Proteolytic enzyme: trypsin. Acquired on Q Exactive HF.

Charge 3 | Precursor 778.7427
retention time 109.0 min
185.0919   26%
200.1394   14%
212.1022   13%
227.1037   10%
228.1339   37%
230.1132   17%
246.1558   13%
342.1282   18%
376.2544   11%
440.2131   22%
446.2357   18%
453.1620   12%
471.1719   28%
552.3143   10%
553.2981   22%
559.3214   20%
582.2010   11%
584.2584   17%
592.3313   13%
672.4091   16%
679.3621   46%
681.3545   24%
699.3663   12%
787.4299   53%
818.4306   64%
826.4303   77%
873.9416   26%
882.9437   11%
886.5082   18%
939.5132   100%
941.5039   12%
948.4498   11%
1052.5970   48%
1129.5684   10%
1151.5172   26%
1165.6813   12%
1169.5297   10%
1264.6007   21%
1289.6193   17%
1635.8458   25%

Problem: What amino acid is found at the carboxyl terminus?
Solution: K, that is, lysine.

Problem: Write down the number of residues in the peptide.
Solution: It contains 20 residues.

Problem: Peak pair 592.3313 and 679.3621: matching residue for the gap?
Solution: Gap of 87.0308 observed, consistent with residue mass 87.0320 for serine (S).

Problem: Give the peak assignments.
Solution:
| m/z | ion |
|---|---|
| 376.2544 | y_3 +TKK |
| 592.3313 | y_5 +SE |
| 679.3621 | y_6 +S |
| 826.4303 | y_7 +F |
| 939.5132 | y_8 +L |
| 1052.5970 | y_9 +I |
| 1165.6813 | y_10 +L |
| 1635.8458 | y_14 |
| 818.4306 | y_14++ |
| 882.9437 | y_15++ +E |
| 230.1132 | b_2 +QT |
| 699.3663 | b_6 |
| 1169.5297 | b_10 |
| 873.9416 | y_15-H2O++ |
| 212.1022 | b_2-H2O |
| 440.2131 | b_4-NH3 |
| 552.3143 | b_5-H2O |
| 553.2981 | b_5-NH3 |
| 681.3545 | b_6-H2O |
| 1151.5172 | b_10-H2O |
| 1264.6007 | b_11-H2O |
| 200.1394 | int LN-CO |
| 227.1037 | int EP |
| 228.1339 | int LN |
| 342.1282 | int PED |
| 471.1719 | int EPED |
| 584.2584 | int PEDEL |

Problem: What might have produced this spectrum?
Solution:
  QTLNIEPEDELILFSSETKK, 0.99
Probably mixed in: FEGGTQTNIVC(+57.02)DQVDILAEAR [z=3] - y_2 246.1558, y_4 446.2357, y_5 559.3214, y_7 787.4299, y_11 1289.6193